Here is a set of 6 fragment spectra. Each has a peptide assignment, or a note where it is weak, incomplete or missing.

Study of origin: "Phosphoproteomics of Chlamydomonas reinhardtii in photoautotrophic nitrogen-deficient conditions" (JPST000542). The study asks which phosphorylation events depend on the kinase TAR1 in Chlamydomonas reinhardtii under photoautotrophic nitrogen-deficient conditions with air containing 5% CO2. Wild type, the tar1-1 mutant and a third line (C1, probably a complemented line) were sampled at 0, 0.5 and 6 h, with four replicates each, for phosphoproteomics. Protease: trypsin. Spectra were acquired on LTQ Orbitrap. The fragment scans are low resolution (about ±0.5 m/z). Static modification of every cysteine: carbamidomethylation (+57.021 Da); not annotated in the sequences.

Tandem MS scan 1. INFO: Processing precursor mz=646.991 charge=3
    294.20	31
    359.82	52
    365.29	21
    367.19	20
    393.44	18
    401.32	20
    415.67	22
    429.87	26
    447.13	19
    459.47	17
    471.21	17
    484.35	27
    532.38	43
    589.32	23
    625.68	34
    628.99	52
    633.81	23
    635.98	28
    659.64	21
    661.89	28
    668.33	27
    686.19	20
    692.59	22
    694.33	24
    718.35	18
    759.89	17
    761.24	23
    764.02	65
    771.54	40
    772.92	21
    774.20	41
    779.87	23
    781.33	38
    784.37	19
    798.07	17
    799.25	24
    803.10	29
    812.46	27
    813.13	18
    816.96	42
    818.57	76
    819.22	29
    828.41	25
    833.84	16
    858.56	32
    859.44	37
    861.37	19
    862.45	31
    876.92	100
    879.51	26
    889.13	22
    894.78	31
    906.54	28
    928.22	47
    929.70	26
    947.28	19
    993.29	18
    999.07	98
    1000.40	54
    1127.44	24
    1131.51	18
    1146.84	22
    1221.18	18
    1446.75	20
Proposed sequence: VSLGLET(ph)VLAGTPSNICK
Confidence: 0.50
Close rivals: VS(ph)LGLETVLAGTPSNICK, probability 0.50
Positional isomers that this scan does not fully resolve.
Peak labels (top candidate):
    294.20	31 none
    359.82	52 y_6++
    365.29	21 none
    367.19	20 none
    393.44	18 none
    401.32	20 none
    415.67	22 none
    429.87	26 none
    447.13	19 none
    459.47	17 none
    471.21	17 none
    484.35	27 none
    532.38	43 b_10++
    589.32	23 none
    625.68	34 none
    628.99	52 none
    633.81	23 none
    635.98	28 none
    659.64	21 none
    661.89	28 y_12-H2O++
    668.33	27 none
    686.19	20 none
    692.59	22 none
    694.33	24 b_14-H2O++
    718.35	18 y_6
    759.89	17 none
    761.24	23 none
    764.02	65 none
    771.54	40 y_15-H3PO4++
    772.92	21 none
    774.20	41 none
    779.87	23 none
    781.33	38 b_8-H3PO4
    784.37	19 none
    798.07	17 none
    799.25	24 none
    803.10	29 none
    812.46	27 none
    813.13	18 none
    816.96	42 b_16++
    818.57	76 none
    819.22	29 y_7
    828.41	25 none
    833.84	16 none
    858.56	32 none
    859.44	37 none
    861.37	19 b_8-H2O
    862.45	31 none
    876.92	100 y_16++
    879.51	26 b_8
    889.13	22 none
    894.78	31 none
    906.54	28 none
    928.22	47 none
    929.70	26 none
    947.28	19 y_9
    993.29	18 none
    999.07	98 none
    1000.40	54 none
    1127.44	24 none
    1131.51	18 none
    1146.84	22 none
    1221.18	18 none
    1446.75	20 none

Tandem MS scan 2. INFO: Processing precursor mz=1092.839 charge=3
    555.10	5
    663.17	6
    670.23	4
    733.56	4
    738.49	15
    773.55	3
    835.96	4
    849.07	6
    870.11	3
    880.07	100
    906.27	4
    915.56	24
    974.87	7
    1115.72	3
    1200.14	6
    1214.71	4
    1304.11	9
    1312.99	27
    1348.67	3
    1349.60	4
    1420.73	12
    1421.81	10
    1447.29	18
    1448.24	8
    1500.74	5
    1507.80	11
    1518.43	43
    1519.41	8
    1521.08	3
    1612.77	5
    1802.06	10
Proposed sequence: (ac)-S(ph)DGEAAPVVVEEAAAPGEPMDINTAVQM(ox)VLK
Confidence: 0.65
Close rivals: (ac)-S(ph)DGEAAPVVVEEAAAPGEPM(ox)DINTAVQMVLK, probability 0.25
Positional isomers that this scan does not fully resolve.
Peak labels (top candidate):
    555.10	5 b_6-H3PO4
    663.17	6 none
    670.23	4 none
    733.56	4 none
    738.49	15 y_13++
    773.55	3 none
    835.96	4 none
    849.07	6 b_8
    870.11	3 none
    880.07	100 y_16++
    906.27	4 y_17-H2O++
    915.56	24 y_17++
    974.87	7 none
    1115.72	3 y_21++
    1200.14	6 none
    1214.71	4 y_23++
    1304.11	9 y_25-NH3++ or y_25-H2O++
    1312.99	27 y_25++ or b_26-H2O++
    1348.67	3 none
    1349.60	4 b_14-H3PO4
    1420.73	12 none
    1421.81	10 none
    1447.29	18 b_14
    1448.24	8 none
    1500.74	5 none
    1507.80	11 none
    1518.43	43 b_15
    1519.41	8 b_15 M+1
    1521.08	3 none
    1612.77	5 none
    1802.06	10 none

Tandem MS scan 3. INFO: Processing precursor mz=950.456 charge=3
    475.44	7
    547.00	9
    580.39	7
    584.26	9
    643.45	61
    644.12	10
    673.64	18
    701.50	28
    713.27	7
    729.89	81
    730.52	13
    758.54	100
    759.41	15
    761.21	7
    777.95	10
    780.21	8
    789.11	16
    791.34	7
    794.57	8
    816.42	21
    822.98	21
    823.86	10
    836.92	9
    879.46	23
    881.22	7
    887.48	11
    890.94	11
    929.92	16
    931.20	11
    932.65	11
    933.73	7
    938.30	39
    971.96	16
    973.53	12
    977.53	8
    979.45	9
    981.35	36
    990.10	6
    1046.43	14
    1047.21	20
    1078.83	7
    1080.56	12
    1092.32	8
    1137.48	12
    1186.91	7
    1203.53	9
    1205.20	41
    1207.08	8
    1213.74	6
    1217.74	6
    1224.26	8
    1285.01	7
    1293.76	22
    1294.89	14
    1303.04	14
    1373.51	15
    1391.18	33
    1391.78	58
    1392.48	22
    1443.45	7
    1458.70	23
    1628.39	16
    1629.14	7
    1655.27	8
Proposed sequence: IPGGS(ph)ADLTSLLGEPGTSSSAIDPATQAR
Confidence: 0.80
Peak labels:
    475.44	7 y_4
    547.00	9 b_11++
    580.39	7 b_7-H3PO4
    584.26	9 none
    643.45	61 y_6
    644.12	10 none
    673.64	18 none
    701.50	28 none
    713.27	7 none
    729.89	81 y_15++
    730.52	13 none
    758.54	100 y_7
    759.41	15 y_7 M+1
    761.21	7 none
    777.95	10 none
    780.21	8 none
    789.11	16 none
    791.34	7 b_8
    794.57	8 none
    816.42	21 none
    822.98	21 y_17++
    823.86	10 none
    836.92	9 none
    879.46	23 y_18++
    881.22	7 none
    887.48	11 none
    890.94	11 none
    929.92	16 none
    931.20	11 none
    932.65	11 none
    933.73	7 none
    938.30	39 none
    971.96	16 none
    973.53	12 none
    977.53	8 none
    979.45	9 b_10
    981.35	36 b_21-H2O++
    990.10	6 b_21++
    1046.43	14 b_22++
    1047.21	20 none
    1078.83	7 none
    1080.56	12 none
    1092.32	8 b_11
    1137.48	12 none
    1186.91	7 none
    1203.53	9 y_12
    1205.20	41 none
    1207.08	8 none
    1213.74	6 none
    1217.74	6 none
    1224.26	8 none
    1285.01	7 none
    1293.76	22 b_14-H3PO4 or b_27-H2O++
    1294.89	14 none
    1303.04	14 b_27++
    1373.51	15 none
    1391.18	33 none
    1391.78	58 b_14
    1392.48	22 none
    1443.45	7 none
    1458.70	23 y_15
    1628.39	16 none
    1629.14	7 none
    1655.27	8 none

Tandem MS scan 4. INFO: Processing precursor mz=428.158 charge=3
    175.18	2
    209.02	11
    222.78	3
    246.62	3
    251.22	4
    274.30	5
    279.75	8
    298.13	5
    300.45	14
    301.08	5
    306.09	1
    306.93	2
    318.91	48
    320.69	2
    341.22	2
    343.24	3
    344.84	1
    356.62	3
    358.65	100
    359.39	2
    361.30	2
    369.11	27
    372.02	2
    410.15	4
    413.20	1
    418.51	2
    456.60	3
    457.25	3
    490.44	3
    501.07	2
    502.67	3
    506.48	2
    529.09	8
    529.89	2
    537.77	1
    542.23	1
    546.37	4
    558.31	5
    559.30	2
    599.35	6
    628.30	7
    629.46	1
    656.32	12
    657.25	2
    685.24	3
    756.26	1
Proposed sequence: EPALMGT(ph)M(ox)T(ph)R
Confidence: 0.65
Close rivals: EPALM(ox)GT(ph)MT(ph)R, probability 0.25
Positional isomers that this scan does not fully resolve.
Peak labels (top candidate):
    175.18	2 y_1
    209.02	11 b_2-H2O
    222.78	3 none
    246.62	3 none
    251.22	4 none
    274.30	5 none
    279.75	8 none
    298.13	5 b_3
    300.45	14 b_6++
    301.08	5 none
    306.09	1 none
    306.93	2 none
    318.91	48 none
    320.69	2 none
    341.22	2 none
    343.24	3 none
    344.84	1 none
    356.62	3 none
    358.65	100 none
    359.39	2 none
    361.30	2 none
    369.11	27 none
    372.02	2 none
    410.15	4 none
    413.20	1 none
    418.51	2 none
    456.60	3 none
    457.25	3 none
    490.44	3 none
    501.07	2 none
    502.67	3 none
    506.48	2 none
    529.09	8 none
    529.89	2 none
    537.77	1 none
    542.23	1 none
    546.37	4 none
    558.31	5 none
    559.30	2 none
    599.35	6 b_6
    628.30	7 none
    629.46	1 none
    656.32	12 none
    657.25	2 none
    685.24	3 none
    756.26	1 none

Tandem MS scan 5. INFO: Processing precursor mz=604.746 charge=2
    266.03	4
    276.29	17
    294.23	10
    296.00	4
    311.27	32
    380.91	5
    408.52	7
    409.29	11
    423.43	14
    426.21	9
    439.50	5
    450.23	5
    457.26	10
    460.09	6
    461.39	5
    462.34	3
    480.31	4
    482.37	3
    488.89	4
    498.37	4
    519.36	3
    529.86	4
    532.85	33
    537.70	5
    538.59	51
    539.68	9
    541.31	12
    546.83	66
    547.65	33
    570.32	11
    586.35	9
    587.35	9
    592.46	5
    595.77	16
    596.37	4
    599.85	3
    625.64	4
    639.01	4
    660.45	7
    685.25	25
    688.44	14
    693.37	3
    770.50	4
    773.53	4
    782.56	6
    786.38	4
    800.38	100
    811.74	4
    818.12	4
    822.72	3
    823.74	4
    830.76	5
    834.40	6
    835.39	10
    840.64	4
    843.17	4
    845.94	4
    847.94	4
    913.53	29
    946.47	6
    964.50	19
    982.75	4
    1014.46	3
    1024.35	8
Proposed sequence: S(ph)QLDDFFEK
Confidence: 0.99
Formula: C51H74N11O21P
Bonds covered: 6 of 8
Peak labels:
    266.03	4 none
    276.29	17 y_2
    294.23	10 none
    296.00	4 b_2
    311.27	32 b_3-H3PO4
    380.91	5 none
    408.52	7 none
    409.29	11 b_3
    423.43	14 y_3
    426.21	9 b_4-H3PO4
    439.50	5 none
    450.23	5 none
    457.26	10 y_7++
    460.09	6 none
    461.39	5 none
    462.34	3 none
    480.31	4 none
    482.37	3 none
    488.89	4 none
    498.37	4 none
    519.36	3 none
    529.86	4 none
    532.85	33 none
    537.70	5 none
    538.59	51 none
    539.68	9 none
    541.31	12 b_5-H3PO4
    546.83	66 none
    547.65	33 none
    570.32	11 y_4
    586.35	9 none
    587.35	9 none
    592.46	5 none
    595.77	16 parent-H2O++
    596.37	4 none
    599.85	3 none
    625.64	4 none
    639.01	4 none
    660.45	7 none
    685.25	25 y_5
    688.44	14 b_6-H3PO4
    693.37	3 none
    770.50	4 none
    773.53	4 none
    782.56	6 y_6-H2O
    786.38	4 b_6
    800.38	100 y_6
    811.74	4 none
    818.12	4 none
    822.72	3 none
    823.74	4 none
    830.76	5 none
    834.40	6 none
    835.39	10 b_7-H3PO4
    840.64	4 none
    843.17	4 none
    845.94	4 none
    847.94	4 none
    913.53	29 y_7
    946.47	6 none
    964.50	19 b_8-H3PO4
    982.75	4 none
    1014.46	3 none
    1024.35	8 none

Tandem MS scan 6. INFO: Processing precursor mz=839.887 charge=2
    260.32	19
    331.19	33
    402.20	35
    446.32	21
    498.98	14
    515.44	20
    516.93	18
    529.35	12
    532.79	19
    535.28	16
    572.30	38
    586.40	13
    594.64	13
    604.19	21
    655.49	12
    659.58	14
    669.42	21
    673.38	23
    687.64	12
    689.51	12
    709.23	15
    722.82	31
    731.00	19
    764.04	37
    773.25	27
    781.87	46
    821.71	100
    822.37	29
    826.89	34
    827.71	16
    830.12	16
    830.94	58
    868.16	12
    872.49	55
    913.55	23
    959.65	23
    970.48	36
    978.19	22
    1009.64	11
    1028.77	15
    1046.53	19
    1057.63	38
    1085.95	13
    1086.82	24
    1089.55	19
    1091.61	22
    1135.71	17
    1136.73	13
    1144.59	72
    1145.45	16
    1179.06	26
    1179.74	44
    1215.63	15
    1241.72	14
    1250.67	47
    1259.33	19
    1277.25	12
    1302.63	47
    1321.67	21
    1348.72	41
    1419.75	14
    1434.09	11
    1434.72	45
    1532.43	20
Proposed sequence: SFAASASSGS(ph)SSGLAALK
Confidence: 0.60
Close rivals: SFAASASSGSS(ph)SGLAALK, probability 0.35
Positional isomers that this scan does not fully resolve.
Peak labels (top candidate):
    260.32	19 y_2
    331.19	33 y_3
    402.20	35 y_4
    446.32	21 b_5-H2O
    498.98	14 none
    515.44	20 y_5
    516.93	18 none
    529.35	12 y_11++
    532.79	19 none
    535.28	16 b_6
    572.30	38 y_6
    586.40	13 none
    594.64	13 none
    604.19	21 b_7-H2O
    655.49	12 none
    659.58	14 y_7
    669.42	21 none
    673.38	23 none
    687.64	12 y_15++
    689.51	12 none
    709.23	15 b_8
    722.82	31 y_16++
    731.00	19 none
    764.04	37 none
    773.25	27 none
    781.87	46 none
    821.71	100 none
    822.37	29 none
    826.89	34 none
    827.71	16 none
    830.12	16 none
    830.94	58 parent-H2O++
    868.16	12 none
    872.49	55 y_10-H3PO4
    913.55	23 y_9
    959.65	23 y_11-H3PO4
    970.48	36 y_10
    978.19	22 none
    1009.64	11 b_12-H3PO4
    1028.77	15 none
    1046.53	19 y_12-H3PO4
    1057.63	38 y_11
    1085.95	13 none
    1086.82	24 none
    1089.55	19 b_12-H2O
    1091.61	22 none
    1135.71	17 none
    1136.73	13 none
    1144.59	72 y_12
    1145.45	16 y_12 M+1
    1179.06	26 none
    1179.74	44 b_14-H3PO4
    1215.63	15 y_13
    1241.72	14 none
    1250.67	47 b_15-H3PO4
    1259.33	19 none
    1277.25	12 none
    1302.63	47 y_14
    1321.67	21 b_16-H3PO4
    1348.72	41 b_15
    1419.75	14 b_16
    1434.09	11 none
    1434.72	45 b_17-H3PO4
    1532.43	20 none